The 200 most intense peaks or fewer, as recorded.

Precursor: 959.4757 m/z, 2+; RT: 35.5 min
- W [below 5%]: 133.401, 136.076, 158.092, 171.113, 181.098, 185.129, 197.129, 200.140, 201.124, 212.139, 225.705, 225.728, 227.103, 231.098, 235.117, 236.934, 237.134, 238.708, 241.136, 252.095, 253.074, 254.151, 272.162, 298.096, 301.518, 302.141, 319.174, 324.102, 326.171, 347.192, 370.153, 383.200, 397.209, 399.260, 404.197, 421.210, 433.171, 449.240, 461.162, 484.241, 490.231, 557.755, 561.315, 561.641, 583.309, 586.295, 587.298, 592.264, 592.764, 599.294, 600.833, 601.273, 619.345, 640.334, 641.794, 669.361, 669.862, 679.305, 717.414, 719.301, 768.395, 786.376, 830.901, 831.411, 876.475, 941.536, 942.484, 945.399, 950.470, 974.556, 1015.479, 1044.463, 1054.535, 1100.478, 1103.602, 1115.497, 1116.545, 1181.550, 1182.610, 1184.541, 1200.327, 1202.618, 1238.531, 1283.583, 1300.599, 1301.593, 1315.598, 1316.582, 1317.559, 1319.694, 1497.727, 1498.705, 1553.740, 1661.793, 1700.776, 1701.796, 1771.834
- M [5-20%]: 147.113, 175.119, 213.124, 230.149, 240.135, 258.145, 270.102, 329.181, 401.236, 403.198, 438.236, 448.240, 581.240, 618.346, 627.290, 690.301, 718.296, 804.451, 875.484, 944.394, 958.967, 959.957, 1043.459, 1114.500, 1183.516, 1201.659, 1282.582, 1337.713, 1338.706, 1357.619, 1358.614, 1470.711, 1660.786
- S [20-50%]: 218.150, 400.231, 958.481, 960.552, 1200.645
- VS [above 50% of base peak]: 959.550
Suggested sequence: (cam)-VTYC(cam)HPEVASVGITEAK (50%) or other (50%)
Measured neutral mass: 1916.937 Da
Ions assigned: imm(Y) = 136.076 | y1 = 147.113 | internal-VA = 171.113 | y2-H2O = 200.140 | y2-NH3 = 201.124 | y2 = 218.150 | internal-PE = 227.103 | a2 = 230.149 | internal-TE = 231.098 | b2-H2O = 240.135 | b2-H2O iso1 = 241.136 | internal-GIT-H2O = 254.151 | b2 = 258.145 | internal-C(cam)H-CO = 270.102 | internal-GIT = 272.162 | internal-C(cam)H = 298.096 | internal-YC(cam) = 324.102 | internal-PEV = 326.171 | y3-H2O = 329.181 | y3 = 347.192 | internal-PEVA = 397.209 | b3-H2O = 403.198 | b3 = 421.210 | y4 = 448.240 | y4 iso1 = 449.240 | internal-YC(cam)H = 461.162 | internal-PEVAS = 484.241 | b9 2+ = 557.755 | y5 = 561.315 | b4 = 581.240 | internal-PEVASV = 583.309 | b10-H2O 2+ = 592.264 | b10-H2O 2+ iso1 = 592.764 | y12 2+ = 600.833 | b10 2+ = 601.273 | y6 = 618.346 | y6 iso1 = 619.345 | b11-H2O 2+ = 641.794 | y13 2+ = 669.361 | y13 2+ iso1 = 669.862 | b12 2+ = 679.305 | a5 = 690.301 | y7 = 717.414 | b5 = 718.296 | b5 iso1 = 719.301 | b14 2+ = 786.376 | y8 = 804.451 | y15 2+ = 830.901 | y9 = 875.484 | b7 = 944.394 | b7 iso1 = 945.399 | precursor-H2O 2+ = 950.470 | y10 = 974.556 | b8 = 1043.459 | b8 iso1 = 1044.463 | y11 = 1103.602 | b9 = 1114.500 | b9 iso1 = 1115.497 | b10-H2O = 1183.516 | y12 = 1200.645 | y12 iso1 = 1201.659 | b11-H2O = 1282.582 | b11-H2O iso1 = 1283.583 | b11 = 1300.599 | b11 iso1 = 1301.593 | y13-H2O = 1319.694 | y13 = 1337.713 | y13 iso1 = 1338.706 | b12 = 1357.619 | b12 iso1 = 1358.614 | b13 = 1470.711 | y14 = 1497.727 | b14-H2O = 1553.740 | y15 = 1660.786 | y15 iso1 = 1661.793 | b15 = 1700.776 | b16 = 1771.834

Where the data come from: organism=Streptomyces peucetius subsp. caesius. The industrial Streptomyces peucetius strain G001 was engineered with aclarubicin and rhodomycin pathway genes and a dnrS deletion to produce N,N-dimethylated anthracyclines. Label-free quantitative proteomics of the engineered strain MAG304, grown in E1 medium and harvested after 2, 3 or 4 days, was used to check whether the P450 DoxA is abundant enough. Cleavage enzyme: trypsin. Instrument used: Q Exactive HF. Fragmentation used: HCD.